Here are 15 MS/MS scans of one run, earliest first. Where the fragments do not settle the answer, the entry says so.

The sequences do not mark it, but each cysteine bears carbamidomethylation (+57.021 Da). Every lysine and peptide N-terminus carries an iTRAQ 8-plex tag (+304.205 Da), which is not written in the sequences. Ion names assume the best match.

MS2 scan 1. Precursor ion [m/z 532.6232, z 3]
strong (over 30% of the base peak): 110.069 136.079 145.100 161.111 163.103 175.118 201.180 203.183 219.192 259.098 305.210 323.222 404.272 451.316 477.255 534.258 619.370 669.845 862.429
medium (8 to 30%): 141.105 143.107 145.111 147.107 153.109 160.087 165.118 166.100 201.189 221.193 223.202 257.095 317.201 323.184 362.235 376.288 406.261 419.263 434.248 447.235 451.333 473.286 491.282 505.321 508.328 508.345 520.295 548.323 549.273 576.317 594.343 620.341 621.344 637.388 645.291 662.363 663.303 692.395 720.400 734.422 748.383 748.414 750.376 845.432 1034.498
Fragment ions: no assignments
Proposed peptides: no reliable match

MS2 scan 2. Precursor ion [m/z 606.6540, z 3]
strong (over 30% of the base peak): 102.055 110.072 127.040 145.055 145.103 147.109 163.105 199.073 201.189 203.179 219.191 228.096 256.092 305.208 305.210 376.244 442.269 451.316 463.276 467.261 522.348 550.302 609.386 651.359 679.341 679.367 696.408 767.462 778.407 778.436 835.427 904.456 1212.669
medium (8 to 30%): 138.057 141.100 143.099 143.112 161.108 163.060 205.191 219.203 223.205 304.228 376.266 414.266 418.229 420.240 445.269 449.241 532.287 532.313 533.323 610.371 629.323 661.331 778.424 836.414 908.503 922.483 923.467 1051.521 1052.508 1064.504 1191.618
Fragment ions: y1 (451.316), y2 (522.348), y3 (609.386), y4 (696.408), y5 (767.462), b1 (376.244), b2 (463.276), b4 (679.367), b5 (778.424), b7 (922.483), b8 (1051.521), b2-H2O (445.269), b3-H2O (532.313), b7-H2O (904.456), a4 (651.359), E immonium (102.055), cleaved tag (305.210)
Proposed peptides:
#1 ASSEVGSEASSAK (99%)

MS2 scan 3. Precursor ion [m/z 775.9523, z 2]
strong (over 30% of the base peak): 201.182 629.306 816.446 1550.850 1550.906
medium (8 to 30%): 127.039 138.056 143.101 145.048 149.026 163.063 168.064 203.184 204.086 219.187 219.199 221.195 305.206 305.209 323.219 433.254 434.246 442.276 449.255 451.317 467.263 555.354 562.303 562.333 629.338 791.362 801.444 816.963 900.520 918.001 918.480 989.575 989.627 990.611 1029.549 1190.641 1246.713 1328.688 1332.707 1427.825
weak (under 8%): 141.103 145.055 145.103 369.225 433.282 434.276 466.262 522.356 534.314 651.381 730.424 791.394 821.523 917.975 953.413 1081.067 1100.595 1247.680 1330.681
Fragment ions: y1 (451.317), y2 (522.356), y7 (989.575), b2 (562.303), b5 (801.444), b6 (900.520), b7 (1029.549), b8 (1100.595), a2 (534.314), precursor (1550.906)
Proposed peptides:
#1 EQPAAVEAK (70%)

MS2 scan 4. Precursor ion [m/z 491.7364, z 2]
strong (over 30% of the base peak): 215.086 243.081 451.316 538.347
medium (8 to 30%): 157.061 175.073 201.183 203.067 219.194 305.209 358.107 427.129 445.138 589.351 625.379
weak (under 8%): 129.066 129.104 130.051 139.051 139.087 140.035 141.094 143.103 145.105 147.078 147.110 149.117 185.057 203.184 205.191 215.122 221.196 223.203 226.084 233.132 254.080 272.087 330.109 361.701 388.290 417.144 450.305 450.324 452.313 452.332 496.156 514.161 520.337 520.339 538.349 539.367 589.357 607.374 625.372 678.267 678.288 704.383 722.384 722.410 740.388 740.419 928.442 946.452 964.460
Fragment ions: no assignments
Proposed peptides: unassigned

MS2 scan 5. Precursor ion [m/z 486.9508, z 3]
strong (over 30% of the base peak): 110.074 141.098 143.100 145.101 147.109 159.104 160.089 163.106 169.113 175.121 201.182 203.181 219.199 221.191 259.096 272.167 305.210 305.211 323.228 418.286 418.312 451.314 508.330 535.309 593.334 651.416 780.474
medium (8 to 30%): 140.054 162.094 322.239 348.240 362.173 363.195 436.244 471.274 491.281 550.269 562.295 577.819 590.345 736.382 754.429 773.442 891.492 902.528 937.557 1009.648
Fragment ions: no assignments
Proposed peptides: unknown

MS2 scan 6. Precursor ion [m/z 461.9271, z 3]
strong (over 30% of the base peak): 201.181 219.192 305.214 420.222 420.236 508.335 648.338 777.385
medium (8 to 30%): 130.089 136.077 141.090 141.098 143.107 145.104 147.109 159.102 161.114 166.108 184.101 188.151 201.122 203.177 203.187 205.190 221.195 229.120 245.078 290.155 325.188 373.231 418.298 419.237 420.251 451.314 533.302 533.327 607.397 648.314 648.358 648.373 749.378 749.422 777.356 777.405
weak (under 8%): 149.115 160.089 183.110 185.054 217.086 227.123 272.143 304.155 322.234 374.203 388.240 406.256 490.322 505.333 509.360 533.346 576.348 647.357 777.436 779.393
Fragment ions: y1 (451.314), y2 (508.335), y3 (607.397), b1 (420.236), b3 (648.338), b4 (777.385), y2-H2O (490.322)
Proposed peptides:
#1 DIDEVGK (95%)

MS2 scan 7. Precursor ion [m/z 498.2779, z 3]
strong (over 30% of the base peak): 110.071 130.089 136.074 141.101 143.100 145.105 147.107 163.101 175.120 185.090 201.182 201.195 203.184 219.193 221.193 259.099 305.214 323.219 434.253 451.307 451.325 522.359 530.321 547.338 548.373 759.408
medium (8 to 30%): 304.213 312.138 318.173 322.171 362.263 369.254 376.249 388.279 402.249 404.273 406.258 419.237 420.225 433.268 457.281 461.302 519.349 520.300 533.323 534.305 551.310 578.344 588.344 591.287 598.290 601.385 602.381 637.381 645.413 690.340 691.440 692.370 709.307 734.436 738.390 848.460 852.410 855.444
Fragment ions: y1 (451.325), y2 (522.359), y3 (637.381), y4 (734.436), b1 (434.253), b2 (547.338), b4 (759.408), a1 (406.258), a2 (519.349), cleaved tag (305.214)
Proposed peptides:
#1 EIPDPDAK (90%)

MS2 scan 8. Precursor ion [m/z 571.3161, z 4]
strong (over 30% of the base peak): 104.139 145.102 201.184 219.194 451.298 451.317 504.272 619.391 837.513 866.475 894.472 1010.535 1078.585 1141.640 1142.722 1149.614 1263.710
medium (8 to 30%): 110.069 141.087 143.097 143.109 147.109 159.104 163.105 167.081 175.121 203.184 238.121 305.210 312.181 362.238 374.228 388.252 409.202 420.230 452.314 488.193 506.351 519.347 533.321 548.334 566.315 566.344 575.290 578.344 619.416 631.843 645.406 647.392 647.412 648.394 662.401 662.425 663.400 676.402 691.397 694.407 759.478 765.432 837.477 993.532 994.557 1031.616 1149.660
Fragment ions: y1 (451.317), y2 (566.344), y3 (694.407), y4 (765.432), b2 (533.321), b5 (894.472), b7 (1078.585), b8 (1149.614), y2-H2O (548.334), y3-H2O (676.402), y14-H2O++ (866.475), b8-H2O++ (566.315), precursor++ (1141.640), H immonium (110.069), cleaved tag (305.210)
Proposed peptides:
#1 DLHSHLAALPASAQDK (95%)

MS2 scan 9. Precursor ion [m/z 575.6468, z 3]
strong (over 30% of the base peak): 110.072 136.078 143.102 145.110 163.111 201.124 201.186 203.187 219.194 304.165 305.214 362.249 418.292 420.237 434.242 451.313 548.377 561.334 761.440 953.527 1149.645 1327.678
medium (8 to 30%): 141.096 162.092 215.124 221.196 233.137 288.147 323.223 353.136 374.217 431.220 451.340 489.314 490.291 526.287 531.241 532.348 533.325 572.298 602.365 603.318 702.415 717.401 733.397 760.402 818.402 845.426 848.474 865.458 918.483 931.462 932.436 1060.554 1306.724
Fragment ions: no assignments
Proposed peptides: no peptide assigned

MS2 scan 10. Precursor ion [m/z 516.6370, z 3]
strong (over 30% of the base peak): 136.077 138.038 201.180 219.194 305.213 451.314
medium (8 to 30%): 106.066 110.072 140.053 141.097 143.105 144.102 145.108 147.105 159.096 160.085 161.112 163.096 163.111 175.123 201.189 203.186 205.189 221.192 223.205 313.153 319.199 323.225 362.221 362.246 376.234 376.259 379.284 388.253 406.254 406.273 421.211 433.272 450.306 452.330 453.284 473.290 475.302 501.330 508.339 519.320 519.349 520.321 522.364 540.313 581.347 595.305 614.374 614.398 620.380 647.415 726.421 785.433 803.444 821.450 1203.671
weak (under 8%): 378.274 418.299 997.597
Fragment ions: y1 (451.314), y2 (614.374), b1 (406.254), b2 (519.349), b4 (647.415), b6 (821.450), b2-H2O (501.330), b6-H2O (803.444), Y immonium (136.077)
Proposed peptides:
#1 TIAGSSLYK (75%)

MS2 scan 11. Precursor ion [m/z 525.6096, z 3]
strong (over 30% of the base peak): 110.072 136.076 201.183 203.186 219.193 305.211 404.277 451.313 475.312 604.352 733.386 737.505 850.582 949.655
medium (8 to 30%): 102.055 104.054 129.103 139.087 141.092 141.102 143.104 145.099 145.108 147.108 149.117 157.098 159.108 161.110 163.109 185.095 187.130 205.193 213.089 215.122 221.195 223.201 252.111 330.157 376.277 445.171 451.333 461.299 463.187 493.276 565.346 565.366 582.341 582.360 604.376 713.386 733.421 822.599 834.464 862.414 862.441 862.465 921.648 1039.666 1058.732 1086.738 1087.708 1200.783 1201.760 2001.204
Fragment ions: y1 (451.313), y2 (582.360), y3 (713.386), b1 (404.277), b2 (475.312), b3 (604.352), b4 (733.386), b5 (862.441), a1 (376.277), M immonium (104.054), cleaved tag (305.211)
Proposed peptides:
#1 VAEEEMMK (90%)

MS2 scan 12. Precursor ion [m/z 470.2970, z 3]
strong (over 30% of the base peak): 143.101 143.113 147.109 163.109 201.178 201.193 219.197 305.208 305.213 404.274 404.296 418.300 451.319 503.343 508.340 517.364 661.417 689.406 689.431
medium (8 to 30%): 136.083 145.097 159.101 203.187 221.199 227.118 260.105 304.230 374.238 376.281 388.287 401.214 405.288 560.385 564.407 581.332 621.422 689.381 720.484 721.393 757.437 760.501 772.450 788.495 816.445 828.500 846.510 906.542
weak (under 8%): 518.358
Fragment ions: y1 (451.319), y2 (508.340), y3 (621.422), y4 (720.484), y6 (906.542), b1 (404.274), b2 (503.343), b4 (689.406), b5 (788.495), a1 (376.281), cleaved tag (305.208)
Proposed peptides:
#1 VVGEVLGK (80%)

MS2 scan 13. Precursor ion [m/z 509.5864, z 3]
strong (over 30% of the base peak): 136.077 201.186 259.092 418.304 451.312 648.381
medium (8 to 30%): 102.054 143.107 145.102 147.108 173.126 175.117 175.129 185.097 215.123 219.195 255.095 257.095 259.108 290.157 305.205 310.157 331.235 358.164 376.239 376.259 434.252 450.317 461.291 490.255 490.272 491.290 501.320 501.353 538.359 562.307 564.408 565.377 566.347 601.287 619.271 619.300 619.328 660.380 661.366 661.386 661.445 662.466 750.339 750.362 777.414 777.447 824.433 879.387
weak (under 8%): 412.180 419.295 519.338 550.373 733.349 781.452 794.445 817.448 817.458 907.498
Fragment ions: y1 (175.117), y4 (490.255), y5 (619.300), y5++ (310.157), y6 (750.339), y7 (879.387), b1 (418.304), b2 (519.338), b3 (648.381), b4 (777.414), y5-H2O (601.287), b2-H2O (501.320), E immonium (102.054)
Proposed peptides:
#1 LTEEMESIDR (95%)

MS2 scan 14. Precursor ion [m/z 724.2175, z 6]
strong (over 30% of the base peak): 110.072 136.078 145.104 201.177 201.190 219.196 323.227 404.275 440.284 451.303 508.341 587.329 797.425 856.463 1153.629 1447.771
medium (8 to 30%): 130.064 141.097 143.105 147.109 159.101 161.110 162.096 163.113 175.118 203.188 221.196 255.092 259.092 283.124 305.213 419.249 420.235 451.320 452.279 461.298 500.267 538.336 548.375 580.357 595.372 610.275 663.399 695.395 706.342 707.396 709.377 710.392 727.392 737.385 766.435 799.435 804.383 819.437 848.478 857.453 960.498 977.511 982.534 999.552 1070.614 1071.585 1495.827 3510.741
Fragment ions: no assignments
Proposed peptides: no confident match

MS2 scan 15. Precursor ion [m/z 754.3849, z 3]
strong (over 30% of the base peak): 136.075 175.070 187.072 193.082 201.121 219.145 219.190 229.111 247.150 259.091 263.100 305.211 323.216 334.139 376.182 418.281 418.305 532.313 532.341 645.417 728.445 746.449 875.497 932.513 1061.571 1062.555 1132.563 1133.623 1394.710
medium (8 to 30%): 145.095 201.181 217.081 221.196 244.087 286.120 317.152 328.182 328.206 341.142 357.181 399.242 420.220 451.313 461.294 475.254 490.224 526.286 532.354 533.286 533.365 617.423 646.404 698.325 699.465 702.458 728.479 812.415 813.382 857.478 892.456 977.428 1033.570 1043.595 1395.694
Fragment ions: no assignments
Proposed peptides: no confident match

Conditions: Organism(s): Arachis hypogaea. Experimental condition: run type: fraction series; material: shell; extract: high-pH reversed-phase peptide fraction; itraq channels: mixed treatment conditions. Proteins were subjected to digestion with trypsin. Tandem mass spectra were obtained on TripleTOF 5600.